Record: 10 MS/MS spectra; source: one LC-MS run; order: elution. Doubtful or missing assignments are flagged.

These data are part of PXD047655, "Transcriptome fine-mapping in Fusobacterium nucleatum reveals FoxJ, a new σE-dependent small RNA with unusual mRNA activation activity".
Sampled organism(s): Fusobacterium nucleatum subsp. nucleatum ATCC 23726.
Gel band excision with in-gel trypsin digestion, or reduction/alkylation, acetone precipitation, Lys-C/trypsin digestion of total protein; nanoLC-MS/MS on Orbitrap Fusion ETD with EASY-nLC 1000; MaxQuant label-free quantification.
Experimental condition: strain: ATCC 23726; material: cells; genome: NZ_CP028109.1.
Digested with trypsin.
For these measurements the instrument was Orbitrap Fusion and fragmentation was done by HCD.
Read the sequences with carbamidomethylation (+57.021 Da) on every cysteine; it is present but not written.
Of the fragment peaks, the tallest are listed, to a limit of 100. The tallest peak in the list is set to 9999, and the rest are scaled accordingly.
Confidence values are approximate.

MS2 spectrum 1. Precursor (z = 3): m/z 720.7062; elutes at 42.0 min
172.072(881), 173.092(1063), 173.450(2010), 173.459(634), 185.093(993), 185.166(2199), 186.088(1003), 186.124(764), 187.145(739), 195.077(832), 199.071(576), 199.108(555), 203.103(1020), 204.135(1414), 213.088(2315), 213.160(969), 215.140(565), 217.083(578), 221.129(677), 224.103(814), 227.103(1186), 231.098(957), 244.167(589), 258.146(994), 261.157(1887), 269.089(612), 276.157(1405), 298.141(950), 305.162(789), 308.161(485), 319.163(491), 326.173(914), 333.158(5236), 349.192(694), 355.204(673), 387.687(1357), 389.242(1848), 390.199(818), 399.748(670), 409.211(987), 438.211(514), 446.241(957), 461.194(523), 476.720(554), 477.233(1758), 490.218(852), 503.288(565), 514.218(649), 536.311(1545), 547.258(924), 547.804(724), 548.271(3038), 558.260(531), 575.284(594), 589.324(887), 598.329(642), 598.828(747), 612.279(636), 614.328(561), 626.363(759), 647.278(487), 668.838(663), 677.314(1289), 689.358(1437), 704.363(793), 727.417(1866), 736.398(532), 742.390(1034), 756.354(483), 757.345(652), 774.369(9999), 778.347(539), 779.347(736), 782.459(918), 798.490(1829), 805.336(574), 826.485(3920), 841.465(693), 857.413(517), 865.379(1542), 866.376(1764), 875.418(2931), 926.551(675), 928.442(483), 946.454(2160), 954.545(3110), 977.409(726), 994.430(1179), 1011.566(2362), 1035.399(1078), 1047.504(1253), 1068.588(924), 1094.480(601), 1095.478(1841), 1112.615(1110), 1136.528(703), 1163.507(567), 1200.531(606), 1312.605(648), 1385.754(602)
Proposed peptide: LVQRETVQGTTATPEASENK via the M+1 peak
Reliability: very high, 99%
Runners-up: none found
Calculated monoisotopic mass: 2158.0866 Da; Backbone bonds with an ion: 15 of 19; Organism: Fusobacterium nucleatum; Measured neutral mass: 2159.097 Da (M+1 peak); Order not fixed by the main ion series: L1-V2, Q3-E5, N19-K20
Ion assignments: 774.37 y7; 826.49 b7; 954.55 b8; 548.27 y5; 875.42 y8; 1011.57 b9; 213.09 internal-ET-H2O; 185.17 a2; 946.45 y9; 261.16 y2; 727.42 b6; 798.49 a7; 477.23 y4; 387.69 y7^2; 677.31 y6; 1047.50 y10; 227.10 internal-PE; 1112.62 b10; 173.09 internal-TA; 203.10 internal-TT; 186.09 internal-QG; 185.09 internal-TT-H2O; 213.16 b2; 231.10 internal-ET; 298.14 internal-PEA; 390.20 y3; 626.36 b5; 598.83 b11-H2O^2 isotope; 547.80 b10-H2O^2; 926.55 a8; 355.20 b6-H2O^2; 757.35 y7-NH3; 514.22 internal-PEASE; 598.33 b11-H2O^2; 1385.75 b13; 217.08 internal-SE; 199.07 internal-SE-H2O; 199.11 internal-TP; 857.41 y8-H2O; 438.21 y8^2; 756.35 y7-H2O; 928.44 y9-H2O

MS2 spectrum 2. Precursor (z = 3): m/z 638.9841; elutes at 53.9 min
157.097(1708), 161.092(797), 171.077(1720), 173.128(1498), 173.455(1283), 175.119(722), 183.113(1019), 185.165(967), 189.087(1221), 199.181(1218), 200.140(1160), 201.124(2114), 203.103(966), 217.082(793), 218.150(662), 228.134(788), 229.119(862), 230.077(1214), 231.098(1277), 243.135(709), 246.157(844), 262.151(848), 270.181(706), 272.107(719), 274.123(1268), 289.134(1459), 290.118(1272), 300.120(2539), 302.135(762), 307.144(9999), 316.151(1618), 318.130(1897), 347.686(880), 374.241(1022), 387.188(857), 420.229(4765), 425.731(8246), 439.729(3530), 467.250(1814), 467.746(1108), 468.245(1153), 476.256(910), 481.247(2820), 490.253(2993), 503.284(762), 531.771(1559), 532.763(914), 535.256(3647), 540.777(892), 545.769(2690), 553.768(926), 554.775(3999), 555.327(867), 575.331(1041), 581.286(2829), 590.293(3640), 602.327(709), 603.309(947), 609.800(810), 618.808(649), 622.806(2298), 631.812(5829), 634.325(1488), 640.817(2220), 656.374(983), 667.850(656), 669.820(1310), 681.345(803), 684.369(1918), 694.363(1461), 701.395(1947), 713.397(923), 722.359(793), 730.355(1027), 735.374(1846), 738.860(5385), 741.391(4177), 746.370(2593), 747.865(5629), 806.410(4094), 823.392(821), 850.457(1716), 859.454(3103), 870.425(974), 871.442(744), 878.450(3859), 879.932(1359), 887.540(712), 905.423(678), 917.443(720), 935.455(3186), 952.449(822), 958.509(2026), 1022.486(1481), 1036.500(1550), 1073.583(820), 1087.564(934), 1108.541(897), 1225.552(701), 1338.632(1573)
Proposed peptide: GVLEREGHTEATVDLCK via the M+1 peak
Reliability: very high, 99%
Runners-up: none found
Calculated monoisotopic mass: 1912.9313 Da; Backbone bonds with an ion: 13 of 16; Organism: Fusobacterium nucleatum; Measured neutral mass: 1913.930 Da (M+1 peak); Order not fixed by the main ion series: G1-V2, E4-R5, C16-K17
Ion assignments: 307.14 y2; 631.81 b12-H2O^2; 747.87 b14^2; 738.86 b14-H2O^2; 420.23 y3; 741.39 b7; 806.41 y7; 554.78 b10^2; 878.45 b8; 535.26 y4; 590.29 b11^2; 439.73 b8^2; 935.46 y8; 490.25 b9^2; 581.29 b11-H2O^2; 481.25 b9-H2O^2; 545.77 b10-H2O^2; 640.82 b12^2; 201.12 internal-TV; 684.37 b6; 735.37 y6; 850.46 a8; 157.10 b2; 316.15 internal-TVD; 1036.50 y9; 173.13 internal-TV-CO; 634.33 y5; 289.13 y2-H2O; 231.10 internal-TE; 290.12 y2-NH3; 274.12 internal-LC; 183.11 internal-TV-H2O; 656.37 a6; 870.43 y15-H2O^2; 203.10 internal-TE-CO; 713.40 a7; 1108.54 b10; 555.33 b5; 229.12 internal-DL; 387.19 internal-ATVD; 681.35 b13-H2O^2; 302.14 internal-TEA; 917.44 y8-H2O; 243.14 internal-LE; 270.18 b3

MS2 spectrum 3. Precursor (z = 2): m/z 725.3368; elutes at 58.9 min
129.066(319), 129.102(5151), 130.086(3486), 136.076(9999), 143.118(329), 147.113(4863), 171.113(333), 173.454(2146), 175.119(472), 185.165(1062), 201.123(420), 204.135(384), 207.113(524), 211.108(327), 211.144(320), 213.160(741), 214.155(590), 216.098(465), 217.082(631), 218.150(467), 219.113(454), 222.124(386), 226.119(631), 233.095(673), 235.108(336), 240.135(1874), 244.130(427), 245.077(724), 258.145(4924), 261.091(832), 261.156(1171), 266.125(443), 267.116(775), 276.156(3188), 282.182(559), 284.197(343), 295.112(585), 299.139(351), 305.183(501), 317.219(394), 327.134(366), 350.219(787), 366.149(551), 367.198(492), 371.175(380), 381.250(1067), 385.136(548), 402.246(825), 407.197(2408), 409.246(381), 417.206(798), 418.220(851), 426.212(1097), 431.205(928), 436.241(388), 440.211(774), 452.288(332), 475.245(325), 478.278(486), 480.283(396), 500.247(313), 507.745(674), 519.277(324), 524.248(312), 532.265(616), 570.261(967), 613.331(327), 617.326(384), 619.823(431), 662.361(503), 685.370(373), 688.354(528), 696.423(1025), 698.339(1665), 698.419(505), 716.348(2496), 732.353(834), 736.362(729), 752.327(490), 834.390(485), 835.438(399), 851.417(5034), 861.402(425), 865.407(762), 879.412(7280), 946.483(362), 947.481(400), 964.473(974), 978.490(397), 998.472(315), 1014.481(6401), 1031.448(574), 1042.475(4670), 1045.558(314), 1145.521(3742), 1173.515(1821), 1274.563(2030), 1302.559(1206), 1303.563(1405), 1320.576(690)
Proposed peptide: GGFRGGPSYYMEK via the M+1 peak
Reliability: very high, 99%
Runners-up: none found
Calculated monoisotopic mass: 1447.6554 Da; Backbone bonds with an ion: 8 of 12; Measured neutral mass: 1448.659 Da (M+1 peak); Order not fixed by the main ion series: G1-R4, P7-S8
Ion assignments: 136.08 immonium Y; 879.41 b9; 1014.48 a10; 129.10 y1-H2O; 851.42 a9; 258.15 y2-H2O; 147.11 y1; 1042.48 b10; 1145.52 a11; 130.09 y1-NH3; 276.16 y2; 716.35 b8; 407.20 y3; 1274.56 a12; 1173.52 b11; 698.34 b8-H2O; 1303.56 b12 isotope; 1302.56 b12; 570.26 y4; 431.21 b9-H2O^2; 418.22 b4; 261.09 internal-ME; 267.12 internal-YM-CO; 440.21 b9^2; 233.10 internal-ME-CO; 532.27 b6; 295.11 internal-YM; 1031.45 y9; 688.35 a8; 861.40 b9-H2O; 327.13 internal-YY; 299.14 internal-YY-CO; 475.25 b5

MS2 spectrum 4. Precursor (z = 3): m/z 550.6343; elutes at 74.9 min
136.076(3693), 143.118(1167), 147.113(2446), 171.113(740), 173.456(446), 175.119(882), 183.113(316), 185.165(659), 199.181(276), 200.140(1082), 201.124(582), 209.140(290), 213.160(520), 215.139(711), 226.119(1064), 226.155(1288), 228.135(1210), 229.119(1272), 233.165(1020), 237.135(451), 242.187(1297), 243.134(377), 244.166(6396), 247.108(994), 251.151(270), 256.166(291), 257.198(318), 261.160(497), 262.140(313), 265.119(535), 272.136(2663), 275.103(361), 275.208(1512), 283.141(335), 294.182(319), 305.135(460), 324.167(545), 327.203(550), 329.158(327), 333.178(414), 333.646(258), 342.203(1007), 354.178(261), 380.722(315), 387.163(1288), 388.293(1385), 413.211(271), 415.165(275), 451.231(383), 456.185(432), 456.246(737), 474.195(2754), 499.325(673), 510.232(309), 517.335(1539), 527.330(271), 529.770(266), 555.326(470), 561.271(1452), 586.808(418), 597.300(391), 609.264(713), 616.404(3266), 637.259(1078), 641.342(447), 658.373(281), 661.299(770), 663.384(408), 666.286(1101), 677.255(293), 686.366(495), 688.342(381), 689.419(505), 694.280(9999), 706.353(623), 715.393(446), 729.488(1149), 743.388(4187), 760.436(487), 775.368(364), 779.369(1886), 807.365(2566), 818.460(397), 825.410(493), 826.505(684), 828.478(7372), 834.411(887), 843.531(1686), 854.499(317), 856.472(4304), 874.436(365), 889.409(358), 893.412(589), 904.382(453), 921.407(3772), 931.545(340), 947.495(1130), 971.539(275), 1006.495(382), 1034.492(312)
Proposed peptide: RN[+0.9840]DSYGLNIVELKK
Reliability: very high, 99%
Runners-up: none found
Calculated monoisotopic mass: 1648.8784 Da; Backbone bonds with an ion: 12 of 13; Organism: Fusobacterium nucleatum; Measured neutral mass: 1648.881 Da; Order not fixed by the main ion series: R1-N2
Ion assignments: 694.28 b6; 743.39 b13-H2O^2; 921.41 b8; 136.08 immonium Y; 616.40 y5; 474.20 b4; 272.14 b2; 807.37 b7; 147.11 y1; 779.37 a7; 843.53 y7; 517.34 y4; 275.21 y2; 388.29 y3; 242.19 internal-LK; 387.16 b3; 229.12 internal-VE; 228.14 internal-LN; 143.12 internal-GL-CO; 729.49 y6; 666.29 a6; 200.14 internal-LN-CO; 637.26 b5; 342.20 internal-IVE; 171.11 internal-GL; 456.25 internal-NIVE; 609.26 a5; 215.14 internal-EL-CO; 826.51 y7-NH3; 499.33 y4-H2O; 185.17 internal-IV-CO; 893.41 a8; 201.12 internal-VE-CO; 327.20 internal-NIV; 213.16 internal-IV; 904.38 b8-NH3; 456.19 b4-H2O; 1006.50 a9; 688.34 b12^2; 243.13 internal-EL; 257.20 y2-H2O; 1034.49 b9; 677.26 b6-NH3

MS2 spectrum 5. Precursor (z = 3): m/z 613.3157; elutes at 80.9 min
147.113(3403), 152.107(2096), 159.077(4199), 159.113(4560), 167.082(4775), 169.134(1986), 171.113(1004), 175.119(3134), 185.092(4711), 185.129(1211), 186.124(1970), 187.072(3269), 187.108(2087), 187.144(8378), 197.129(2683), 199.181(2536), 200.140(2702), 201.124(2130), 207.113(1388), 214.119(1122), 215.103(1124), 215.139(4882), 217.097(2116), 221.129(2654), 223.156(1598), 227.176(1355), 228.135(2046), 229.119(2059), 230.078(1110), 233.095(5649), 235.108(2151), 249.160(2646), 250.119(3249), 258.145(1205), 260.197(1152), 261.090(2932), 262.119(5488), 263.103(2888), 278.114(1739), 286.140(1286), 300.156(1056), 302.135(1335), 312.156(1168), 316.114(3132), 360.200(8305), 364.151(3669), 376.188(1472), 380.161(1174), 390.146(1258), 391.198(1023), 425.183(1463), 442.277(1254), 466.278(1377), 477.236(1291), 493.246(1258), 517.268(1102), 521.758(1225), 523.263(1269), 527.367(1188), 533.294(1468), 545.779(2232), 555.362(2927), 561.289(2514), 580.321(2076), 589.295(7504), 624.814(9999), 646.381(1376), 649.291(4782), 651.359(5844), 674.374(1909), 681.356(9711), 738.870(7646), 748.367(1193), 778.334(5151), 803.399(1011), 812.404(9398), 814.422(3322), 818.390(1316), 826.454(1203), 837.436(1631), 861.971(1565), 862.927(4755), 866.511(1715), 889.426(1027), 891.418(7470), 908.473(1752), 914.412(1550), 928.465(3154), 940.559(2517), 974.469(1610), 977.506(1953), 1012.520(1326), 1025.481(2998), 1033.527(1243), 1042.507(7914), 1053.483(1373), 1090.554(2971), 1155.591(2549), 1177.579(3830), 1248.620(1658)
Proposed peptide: LTFDLASGK[+14.0157]LESSDANR
Reliability: high, 90%
Runners-up: none found
Calculated monoisotopic mass: 1836.9218 Da; Backbone bonds with an ion: 13 of 16; Organism: Fusobacterium nucleatum; Measured neutral mass: 1836.925 Da; Order not fixed by the main ion series: S12-D14, A15-N16
Ion assignments: 624.81 y12^2; 681.36 y13^2; 812.40 y15^2; 187.14 a2; 360.20 y3; 738.87 y14^2; 589.30 y11^2; 891.42 y8; 778.33 y7; 215.14 b2; 649.29 y6; 862.93 y16^2; 1177.58 y11; 364.15 internal-TFD; 175.12 y1; 1090.55 y10; 197.13 b2-H2O; 545.78 y10^2; 1248.62 y12; 376.19 internal-FDL; 477.24 b4; 1033.53 y9; 517.27 y9^2; 300.16 internal-DLA; 803.40 y15-H2O^2

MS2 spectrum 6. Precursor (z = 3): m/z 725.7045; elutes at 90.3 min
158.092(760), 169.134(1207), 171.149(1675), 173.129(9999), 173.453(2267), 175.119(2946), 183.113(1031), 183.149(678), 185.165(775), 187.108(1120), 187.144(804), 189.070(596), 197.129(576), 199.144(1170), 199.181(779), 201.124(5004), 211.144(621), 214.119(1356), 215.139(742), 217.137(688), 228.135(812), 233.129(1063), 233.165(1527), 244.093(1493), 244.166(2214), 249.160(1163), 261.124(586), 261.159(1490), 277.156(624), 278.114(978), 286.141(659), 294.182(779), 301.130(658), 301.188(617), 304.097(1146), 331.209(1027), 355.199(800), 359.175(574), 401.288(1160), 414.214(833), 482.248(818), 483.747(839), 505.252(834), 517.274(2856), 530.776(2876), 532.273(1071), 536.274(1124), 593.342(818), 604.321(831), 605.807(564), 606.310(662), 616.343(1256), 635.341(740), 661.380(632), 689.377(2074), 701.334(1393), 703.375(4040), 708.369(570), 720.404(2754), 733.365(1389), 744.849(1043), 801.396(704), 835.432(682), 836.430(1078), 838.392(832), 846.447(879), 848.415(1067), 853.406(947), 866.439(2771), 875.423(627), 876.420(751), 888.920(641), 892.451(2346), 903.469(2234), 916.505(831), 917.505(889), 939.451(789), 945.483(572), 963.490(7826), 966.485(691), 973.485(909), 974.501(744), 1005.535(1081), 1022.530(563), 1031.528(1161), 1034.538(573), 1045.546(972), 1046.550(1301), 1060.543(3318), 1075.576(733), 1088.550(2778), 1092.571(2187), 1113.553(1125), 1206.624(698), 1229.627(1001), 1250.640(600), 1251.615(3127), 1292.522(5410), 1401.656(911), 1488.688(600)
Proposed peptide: KFYLHYNFPPYSVGEVGR via the M+2 peak
Reliability: very high, 99%
Runners-up: none found
Calculated monoisotopic mass: 2172.0793 Da; Backbone bonds with an ion: 10 of 17; Organism: Fusobacterium nucleatum; Measured neutral mass: 2174.092 Da (M+2 peak); Order not fixed by the main ion series: K1-H5, Y6-N7, G14-E15, V16-G17
Ion assignments: 963.49 y9; 703.38 y7; 1060.54 y10; 175.12 y1; 530.78 y10^2; 517.27 y5; 866.44 y8; 689.38 b5; 616.34 y6; 1113.55 b8; 331.21 y3; 483.75 b7^2; 414.21 internal-YLH; 482.25 y9^2; 158.09 y1-NH3; 966.49 b7; 606.31 b9^2 isotope; 286.14 internal-VGE; 661.38 a5; 945.48 y9-H2O; 605.81 b9^2

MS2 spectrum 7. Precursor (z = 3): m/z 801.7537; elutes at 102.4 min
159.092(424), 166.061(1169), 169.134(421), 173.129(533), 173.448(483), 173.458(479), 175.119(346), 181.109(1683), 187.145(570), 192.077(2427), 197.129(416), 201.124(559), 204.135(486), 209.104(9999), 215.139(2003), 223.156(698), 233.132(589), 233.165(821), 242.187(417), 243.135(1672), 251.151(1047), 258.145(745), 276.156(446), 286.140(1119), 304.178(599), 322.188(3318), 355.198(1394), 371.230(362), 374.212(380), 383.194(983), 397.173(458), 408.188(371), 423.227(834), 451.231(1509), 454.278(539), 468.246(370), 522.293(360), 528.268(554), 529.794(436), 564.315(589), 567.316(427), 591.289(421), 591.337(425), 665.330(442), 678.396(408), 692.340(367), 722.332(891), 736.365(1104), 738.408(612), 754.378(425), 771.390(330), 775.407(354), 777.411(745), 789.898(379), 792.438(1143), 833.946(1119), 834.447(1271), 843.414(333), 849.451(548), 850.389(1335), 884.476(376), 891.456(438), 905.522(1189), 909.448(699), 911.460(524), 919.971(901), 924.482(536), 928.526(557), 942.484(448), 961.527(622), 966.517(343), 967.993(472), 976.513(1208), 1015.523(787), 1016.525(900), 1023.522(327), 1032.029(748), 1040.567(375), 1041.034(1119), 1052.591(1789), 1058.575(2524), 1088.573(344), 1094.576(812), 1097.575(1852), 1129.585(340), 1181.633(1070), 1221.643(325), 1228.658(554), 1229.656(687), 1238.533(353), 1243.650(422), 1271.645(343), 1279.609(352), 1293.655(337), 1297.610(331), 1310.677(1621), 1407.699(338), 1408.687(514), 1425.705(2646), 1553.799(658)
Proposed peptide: AHLELGDLKDEEFLNRVFEK via the M+1 peak
Reliability: very high, 99%
Runners-up: none found
Calculated monoisotopic mass: 2401.2278 Da; Backbone bonds with an ion: 17 of 19; Organism: Fusobacterium nucleatum; Measured neutral mass: 2402.239 Da (M+1 peak); Order not fixed by the main ion series: A1-H2, E19-K20
Ion assignments: 209.10 b2; 322.19 b3; 1425.71 y11; 215.14 internal-LE-CO; 1097.58 y18^2; 1052.59 y8; 181.11 a2; 243.14 internal-LE; 1310.68 y10; 451.23 b4; 834.45 y13^2 isotope; 976.51 y16^2; 905.52 y7; 792.44 y6; 833.95 y13^2; 1041.03 y17^2; 286.14 internal-LGD; 736.37 b7; 1181.63 y9; 251.15 internal-HL; 919.97 y15^2; 423.23 y3; 1032.03 y17-H2O^2; 258.15 y2-H2O; 777.41 y12^2; 223.16 internal-HL-CO; 1553.80 y12; 304.18 b3-H2O; 564.32 b5; 849.45 b8; 911.46 y15-NH3^2; 1408.69 y11-NH3; 967.99 y16-NH3^2; 276.16 y2; 891.46 y14^2; 242.19 internal-LK; 678.40 y5; 522.29 y4; 775.41 y6-NH3; 1088.57 y18-H2O^2; 1407.70 y11-H2O; 1293.66 y10-NH3

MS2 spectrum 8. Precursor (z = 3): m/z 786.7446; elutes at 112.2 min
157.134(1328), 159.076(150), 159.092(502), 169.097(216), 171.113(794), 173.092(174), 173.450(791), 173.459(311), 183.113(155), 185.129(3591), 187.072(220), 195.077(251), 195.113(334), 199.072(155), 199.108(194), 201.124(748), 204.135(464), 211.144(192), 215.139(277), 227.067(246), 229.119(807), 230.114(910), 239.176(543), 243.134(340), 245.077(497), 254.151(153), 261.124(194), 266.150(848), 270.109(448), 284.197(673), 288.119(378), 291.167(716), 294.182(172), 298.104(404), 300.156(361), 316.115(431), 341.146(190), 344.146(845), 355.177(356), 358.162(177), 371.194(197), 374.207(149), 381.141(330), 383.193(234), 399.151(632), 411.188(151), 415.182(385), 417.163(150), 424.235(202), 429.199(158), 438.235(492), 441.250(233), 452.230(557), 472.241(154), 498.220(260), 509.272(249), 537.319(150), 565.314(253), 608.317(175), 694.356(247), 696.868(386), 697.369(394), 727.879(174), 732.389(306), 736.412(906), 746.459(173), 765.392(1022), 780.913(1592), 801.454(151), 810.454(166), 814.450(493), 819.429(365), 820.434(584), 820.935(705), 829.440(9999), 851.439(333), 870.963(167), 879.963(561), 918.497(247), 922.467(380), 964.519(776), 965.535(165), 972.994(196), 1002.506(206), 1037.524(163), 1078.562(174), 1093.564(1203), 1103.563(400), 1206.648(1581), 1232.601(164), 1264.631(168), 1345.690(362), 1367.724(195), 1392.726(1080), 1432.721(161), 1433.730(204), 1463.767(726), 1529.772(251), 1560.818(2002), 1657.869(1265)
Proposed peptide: LAVEDATPPAWLELDRAAFSGK via the M+1 peak
Reliability: very high, 99%
Runners-up: none found
Calculated monoisotopic mass: 2356.2063 Da; Backbone bonds with an ion: 17 of 21; Organism: Fusobacterium nucleatum; Measured neutral mass: 2357.212 Da (M+1 peak); Order not fixed by the main ion series: L1-A2, D5-A6, R16-A17, G21-K22
Ion assignments: 829.44 y15^2; 185.13 b2; 1560.82 y14; 780.91 y14^2; 1206.65 y11; 157.13 a2; 1657.87 y15; 1093.56 y10; 1392.73 y12; 736.41 y7; 266.15 internal-PPA; 344.15 internal-VED; 229.12 internal-VE; 171.11 internal-AV; 964.52 y9; 201.12 internal-VE-CO; 1463.77 y13; 291.17 y3; 820.94 y15-H2O^2 isotope; 284.20 b3; 820.43 y15-H2O^2; 879.96 y16^2; 452.23 internal-PPAW; 159.09 immonium W; 245.08 internal-ED; 438.24 y4; 204.14 y2; 270.11 internal-DAT-H2O; 316.12 internal-EDA; 298.10 internal-EDA-H2O; 697.37 y12^2 isotope; 696.87 y12^2; 415.18 internal-AVED; 288.12 internal-DAT; 300.16 internal-AVE; 355.18 internal-PAW; 243.13 internal-LE; 195.11 internal-PP; 851.44 y8; 732.39 y13^2; 215.14 internal-LE-CO; 565.31 internal-PPAWL; 509.27 y5; 694.36 internal-PPAWLE; 227.07 internal-ED-H2O; 187.07 internal-DA; 169.10 internal-PA; 972.99 y18^2; 199.11 internal-TP; 358.16 internal-ELD; 173.09 internal-AT; 870.96 y16-H2O^2; 1037.52 y19^2; 417.16 internal-EDAT; 159.08 internal-DA-CO

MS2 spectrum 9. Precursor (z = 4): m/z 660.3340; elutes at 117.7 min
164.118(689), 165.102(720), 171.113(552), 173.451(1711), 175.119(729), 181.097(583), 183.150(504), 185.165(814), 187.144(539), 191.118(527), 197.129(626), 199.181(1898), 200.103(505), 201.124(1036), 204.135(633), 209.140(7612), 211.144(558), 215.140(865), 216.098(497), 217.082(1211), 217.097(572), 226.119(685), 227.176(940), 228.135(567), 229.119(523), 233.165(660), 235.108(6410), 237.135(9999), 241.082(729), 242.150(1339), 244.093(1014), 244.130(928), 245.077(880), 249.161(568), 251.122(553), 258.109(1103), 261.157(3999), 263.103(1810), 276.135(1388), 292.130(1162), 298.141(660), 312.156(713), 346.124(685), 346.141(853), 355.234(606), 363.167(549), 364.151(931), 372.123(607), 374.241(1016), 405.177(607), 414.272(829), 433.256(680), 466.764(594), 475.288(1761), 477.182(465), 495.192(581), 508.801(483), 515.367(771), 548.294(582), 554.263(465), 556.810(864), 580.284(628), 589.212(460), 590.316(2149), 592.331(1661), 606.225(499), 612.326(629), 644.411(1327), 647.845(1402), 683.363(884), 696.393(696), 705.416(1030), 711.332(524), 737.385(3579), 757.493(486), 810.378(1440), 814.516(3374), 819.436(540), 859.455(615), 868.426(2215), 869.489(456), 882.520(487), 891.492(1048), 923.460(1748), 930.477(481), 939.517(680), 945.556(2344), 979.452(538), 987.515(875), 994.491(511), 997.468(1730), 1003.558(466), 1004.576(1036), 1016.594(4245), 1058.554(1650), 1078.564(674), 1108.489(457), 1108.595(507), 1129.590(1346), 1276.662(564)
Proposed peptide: HVPVKEEIYQAAFQEMFDTINK via the M+1 peak
Reliability: very high, 99%
Runners-up: none found
Calculated monoisotopic mass: 2636.2945 Da; Backbone bonds with an ion: 15 of 21; Organism: Fusobacterium nucleatum; Measured neutral mass: 2637.307 Da (M+1 peak); Order not fixed by the main ion series: H1-V2, P3-V4, K5-E7, F13-Q14, N21-K22
Ion assignments: 237.14 b2; 209.14 a2; 261.16 y2; 737.39 y6; 868.43 y7; 590.32 y5; 475.29 y4; 997.47 y8; 647.85 b11^2; 374.24 y3; 364.15 internal-FDT; 244.13 y2-NH3; 683.36 b12^2; 346.14 internal-FDT-H2O; 696.39 internal-PVKEEI; 433.26 b4; 1078.56 b9-NH3; 612.33 b10^2; 405.18 internal-FQE; 466.76 b8^2; 548.29 b9^2; 495.19 internal-MFDT; 1276.66 b11-H2O; 363.17 internal-YQA; 819.44 b7; 979.45 y8-H2O; 554.26 y9-H2O^2

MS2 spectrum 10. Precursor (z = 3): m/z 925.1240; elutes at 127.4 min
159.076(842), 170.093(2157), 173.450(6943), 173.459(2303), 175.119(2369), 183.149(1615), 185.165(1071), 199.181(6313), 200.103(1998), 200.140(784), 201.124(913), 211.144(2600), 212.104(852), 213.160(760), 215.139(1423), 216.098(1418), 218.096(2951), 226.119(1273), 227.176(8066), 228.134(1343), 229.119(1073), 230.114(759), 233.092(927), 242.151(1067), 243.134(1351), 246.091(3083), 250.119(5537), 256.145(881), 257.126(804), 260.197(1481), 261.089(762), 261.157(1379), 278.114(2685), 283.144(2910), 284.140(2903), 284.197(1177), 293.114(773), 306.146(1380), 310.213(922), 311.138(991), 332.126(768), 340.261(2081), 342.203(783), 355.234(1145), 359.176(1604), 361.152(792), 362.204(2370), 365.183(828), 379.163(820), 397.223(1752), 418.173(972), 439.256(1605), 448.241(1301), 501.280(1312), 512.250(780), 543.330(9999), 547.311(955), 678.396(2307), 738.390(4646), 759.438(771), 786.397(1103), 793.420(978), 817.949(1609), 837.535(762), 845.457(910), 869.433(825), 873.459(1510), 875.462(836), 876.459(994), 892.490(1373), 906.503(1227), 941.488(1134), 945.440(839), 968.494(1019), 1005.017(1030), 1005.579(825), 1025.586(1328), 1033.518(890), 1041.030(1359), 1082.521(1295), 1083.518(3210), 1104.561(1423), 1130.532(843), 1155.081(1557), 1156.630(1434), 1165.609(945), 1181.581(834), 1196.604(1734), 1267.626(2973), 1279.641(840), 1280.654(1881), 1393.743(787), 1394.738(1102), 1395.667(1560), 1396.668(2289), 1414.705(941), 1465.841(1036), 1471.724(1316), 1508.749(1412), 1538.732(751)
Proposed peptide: ILTGKM[+15.9949]HKFYEEN[+0.9840]CLVDQIYVR
Reliability: low, 55%
Runners-up: ILTGKM[+15.9949]HKFYEENCLVDQIYVR via the M+1 peak - very low, 20%
Either deamidation, or the instrument picked a heavier isotope.
Measured neutral mass: 2772.350 Da
Ion assignments for the leading candidate: 227.18 b2; 199.18 a2; 175.12 y1; 678.40 y5; 1280.65 y10; 892.49 y7; 793.42 y6; 1165.61 y9; 310.21 b3-H2O; 875.46 y7-NH3; 1005.58 y8; 1538.73 y12